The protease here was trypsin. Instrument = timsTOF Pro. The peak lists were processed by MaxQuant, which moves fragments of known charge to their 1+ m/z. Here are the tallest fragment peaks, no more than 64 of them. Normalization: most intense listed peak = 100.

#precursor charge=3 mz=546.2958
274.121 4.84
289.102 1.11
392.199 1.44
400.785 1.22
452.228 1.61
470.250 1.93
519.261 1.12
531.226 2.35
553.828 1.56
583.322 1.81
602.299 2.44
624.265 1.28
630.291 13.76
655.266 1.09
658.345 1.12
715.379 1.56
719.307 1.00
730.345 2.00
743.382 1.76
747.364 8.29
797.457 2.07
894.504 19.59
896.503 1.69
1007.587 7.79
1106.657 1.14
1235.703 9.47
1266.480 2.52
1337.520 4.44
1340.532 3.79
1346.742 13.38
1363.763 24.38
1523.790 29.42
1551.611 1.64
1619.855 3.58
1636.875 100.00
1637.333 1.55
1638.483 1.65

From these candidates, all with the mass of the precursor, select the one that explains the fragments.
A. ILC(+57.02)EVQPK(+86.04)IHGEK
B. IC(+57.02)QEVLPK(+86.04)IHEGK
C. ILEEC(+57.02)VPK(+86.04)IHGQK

(B)

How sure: strong
What each peak is: {"583.322": "y5+", "797.457": "y6+ +K(+86.04)", "894.504": "y7+ +P", "1007.587": "y8+ +L", "1106.657": "y9+ +V", "553.828": "y9++", "1235.703": "y10+ +E", "1363.763": "y11+ +Q", "1523.790": "y12+ +C(+57.02)", "274.121": "b2+ +IC(+57.02)", "531.226": "b4+ +QE", "630.291": "b5+ +V", "743.382": "b6+ +L", "452.228": "y4-H2O+", "1346.742": "y11-NH3+", "602.299": "a5+", "715.379": "a6+", "1636.875": "precursor+"}